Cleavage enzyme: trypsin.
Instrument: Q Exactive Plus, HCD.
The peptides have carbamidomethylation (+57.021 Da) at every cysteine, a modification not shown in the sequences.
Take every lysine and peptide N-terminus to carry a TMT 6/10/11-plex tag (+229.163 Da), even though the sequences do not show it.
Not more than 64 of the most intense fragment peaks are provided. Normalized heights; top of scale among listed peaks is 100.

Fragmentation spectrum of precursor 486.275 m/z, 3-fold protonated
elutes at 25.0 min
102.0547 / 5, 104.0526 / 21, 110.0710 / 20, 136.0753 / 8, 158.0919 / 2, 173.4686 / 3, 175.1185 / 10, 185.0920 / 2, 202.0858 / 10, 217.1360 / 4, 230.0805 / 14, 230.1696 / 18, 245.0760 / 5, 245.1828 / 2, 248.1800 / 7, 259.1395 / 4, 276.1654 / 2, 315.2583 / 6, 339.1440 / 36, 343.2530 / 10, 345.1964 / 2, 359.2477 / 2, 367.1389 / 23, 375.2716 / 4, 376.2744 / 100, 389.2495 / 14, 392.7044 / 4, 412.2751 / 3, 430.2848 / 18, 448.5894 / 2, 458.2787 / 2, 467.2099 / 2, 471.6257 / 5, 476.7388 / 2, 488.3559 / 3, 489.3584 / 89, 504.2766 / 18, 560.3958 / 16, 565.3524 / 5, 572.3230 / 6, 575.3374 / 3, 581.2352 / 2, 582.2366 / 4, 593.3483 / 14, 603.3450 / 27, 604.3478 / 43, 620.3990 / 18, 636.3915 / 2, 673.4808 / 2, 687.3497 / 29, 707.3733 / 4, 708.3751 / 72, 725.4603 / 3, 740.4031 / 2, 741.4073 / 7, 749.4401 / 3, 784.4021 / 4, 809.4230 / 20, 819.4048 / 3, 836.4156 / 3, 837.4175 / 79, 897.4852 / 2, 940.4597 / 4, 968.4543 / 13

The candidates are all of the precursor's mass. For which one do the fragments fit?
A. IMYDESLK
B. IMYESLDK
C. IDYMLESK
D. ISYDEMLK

The peptide is ISYDEMLK (D).

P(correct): 99%
Labelled peaks: {"376.2744": "y1", "489.3584": "y2", "245.1828": "y2(2+)", "620.3990": "y3", "749.4401": "y4", "343.2530": "b1", "430.2848": "b2", "593.3483": "b3", "708.3751": "b4", "837.4175": "b5", "968.4543": "b6", "359.2477": "y1-NH3", "412.2751": "b2-H2O", "575.3374": "b3-H2O", "819.4048": "b5-H2O", "315.2583": "a1", "565.3524": "a3", "809.4230": "a5", "940.4597": "a6", "245.0760": "int(DE)", "102.0547": "immonium E", "104.0526": "immonium M", "136.0753": "immonium Y", "230.1696": "tag ion"}